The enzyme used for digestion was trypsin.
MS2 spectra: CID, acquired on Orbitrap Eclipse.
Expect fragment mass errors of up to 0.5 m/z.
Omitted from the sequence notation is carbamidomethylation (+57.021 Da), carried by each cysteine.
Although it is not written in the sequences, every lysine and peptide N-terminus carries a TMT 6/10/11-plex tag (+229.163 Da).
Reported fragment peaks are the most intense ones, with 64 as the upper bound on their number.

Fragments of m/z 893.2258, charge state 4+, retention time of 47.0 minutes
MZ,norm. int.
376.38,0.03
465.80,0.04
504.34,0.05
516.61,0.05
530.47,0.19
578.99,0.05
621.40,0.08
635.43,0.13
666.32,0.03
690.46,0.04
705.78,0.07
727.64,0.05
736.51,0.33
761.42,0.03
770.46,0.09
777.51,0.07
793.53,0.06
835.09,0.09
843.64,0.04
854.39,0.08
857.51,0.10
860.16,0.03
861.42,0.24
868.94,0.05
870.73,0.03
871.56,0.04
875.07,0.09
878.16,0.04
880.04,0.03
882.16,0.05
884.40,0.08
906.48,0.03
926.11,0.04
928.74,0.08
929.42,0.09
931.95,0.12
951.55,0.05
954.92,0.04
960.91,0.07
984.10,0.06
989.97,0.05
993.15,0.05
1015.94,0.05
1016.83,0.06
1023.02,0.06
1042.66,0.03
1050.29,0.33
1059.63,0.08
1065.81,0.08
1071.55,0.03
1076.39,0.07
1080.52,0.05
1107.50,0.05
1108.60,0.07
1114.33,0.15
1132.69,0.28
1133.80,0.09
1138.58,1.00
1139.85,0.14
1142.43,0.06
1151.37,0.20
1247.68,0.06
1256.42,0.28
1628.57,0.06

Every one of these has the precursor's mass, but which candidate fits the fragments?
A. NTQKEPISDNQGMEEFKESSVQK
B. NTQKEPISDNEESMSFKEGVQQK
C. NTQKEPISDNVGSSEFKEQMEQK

(A)

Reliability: 0.99
Fragment ions: 376.38 y1, 465.80 b4^2, 504.34 y2, 530.47 b5^2, 578.99 b6^2, 635.43 b7^2, 690.46 y4, 736.51 b9^2, 770.46 y9^2, 777.51 y5, 793.53 b10^2, 835.09 y10^2, 857.51 b11^2, 906.48 y6, 929.42 y12^2, 931.95 b18^3, 951.55 b13^2, 993.15 y13^2, 1015.94 b14^2, 1050.29 y14^2, 1059.63 b5, 1080.52 b15^2, 1107.50 y15^2, 1138.58 b6-H2O, 1151.37 y16^2, 1256.42 y18^2